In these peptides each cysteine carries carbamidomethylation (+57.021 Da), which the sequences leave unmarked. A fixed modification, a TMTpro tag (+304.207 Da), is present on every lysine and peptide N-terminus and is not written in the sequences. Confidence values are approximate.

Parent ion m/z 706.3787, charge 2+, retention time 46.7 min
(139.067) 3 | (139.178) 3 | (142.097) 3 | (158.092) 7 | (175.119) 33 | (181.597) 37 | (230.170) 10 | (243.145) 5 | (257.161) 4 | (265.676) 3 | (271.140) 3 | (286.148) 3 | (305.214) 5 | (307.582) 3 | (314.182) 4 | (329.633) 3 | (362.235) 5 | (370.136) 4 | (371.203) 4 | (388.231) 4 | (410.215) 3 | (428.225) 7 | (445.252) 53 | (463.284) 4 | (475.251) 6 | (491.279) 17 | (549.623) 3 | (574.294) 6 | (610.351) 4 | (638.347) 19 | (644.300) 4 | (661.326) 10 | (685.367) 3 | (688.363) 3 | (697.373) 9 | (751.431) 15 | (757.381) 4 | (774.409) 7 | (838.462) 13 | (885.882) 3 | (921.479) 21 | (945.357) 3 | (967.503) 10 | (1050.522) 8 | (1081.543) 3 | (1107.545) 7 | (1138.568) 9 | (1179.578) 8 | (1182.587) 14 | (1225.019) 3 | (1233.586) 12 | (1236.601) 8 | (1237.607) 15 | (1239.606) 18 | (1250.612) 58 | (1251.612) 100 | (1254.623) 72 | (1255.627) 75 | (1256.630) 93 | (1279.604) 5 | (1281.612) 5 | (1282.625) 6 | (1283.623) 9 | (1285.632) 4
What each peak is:
y1 175.119
y4 388.231
y5 445.252
y6 574.294
y7 661.326
y8 774.409
y9 921.479
y10 1050.522
b1 362.235
b2 491.279
b3 638.347
b4 751.431
b5 838.462
b6 967.503
b8 1081.543
b9 1138.568
y1-NH3 158.092
y2-NH3 257.161
y3-NH3 314.182
y4-NH3 371.203
y5-NH3 428.225
y7-NH3 644.300
y8-NH3 757.381
a2 463.284
a3 610.351
parent-H2O++ 697.373
internal-GGGV 271.140
tag ion 305.214
Peptide: GEFLSEGGGVR [secure]
Modified residues: only the fixed ones
Precursor mass error: +0.0 ppm
Intensity explained: 32%
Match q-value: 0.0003
Measured neutral mass: 1410.743 Da
Residues whose order the peaks leave open: none

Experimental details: Sample origin: Mus musculus. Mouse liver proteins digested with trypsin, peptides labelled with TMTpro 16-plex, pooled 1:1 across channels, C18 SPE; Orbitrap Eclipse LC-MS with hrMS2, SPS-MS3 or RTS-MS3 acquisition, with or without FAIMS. The sample: material: liver; mixed channels: liver from 8 mouse strains (129S1/SvImJ, A/J, C57BL/6J, CAST/EiJ, NOD/ShiLtJ, NZO/HlLtJ, PWK/PhJ, WSB/EiJ). Enzyme: trypsin. MS instrument: Orbitrap Eclipse | fragmentation: HCD.